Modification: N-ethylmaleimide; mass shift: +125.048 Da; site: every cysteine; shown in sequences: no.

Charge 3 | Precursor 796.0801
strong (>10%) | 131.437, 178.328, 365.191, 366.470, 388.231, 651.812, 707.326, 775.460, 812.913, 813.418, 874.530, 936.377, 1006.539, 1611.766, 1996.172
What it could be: {"SSAEPTRNPVMDQVVPPGHLVR": 0.60}
Precursor neutral mass: 2385.218 Da
Peak assignments: y7++ (388.231) | b13++ (707.326) | y7 (775.460) | y8 (874.530) | y18++ (1006.539) | b15 (1611.766)

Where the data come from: Species in the dataset: Yarrowia lipolytica and Rhodotorula toruloides. The sample: strain: IFO0880; material: cells; method: label-free data-dependent acquisition, Orbitrap Fusion Lumos. Protein digestion was performed with trypsin. MS2 fragmentation method: HCD.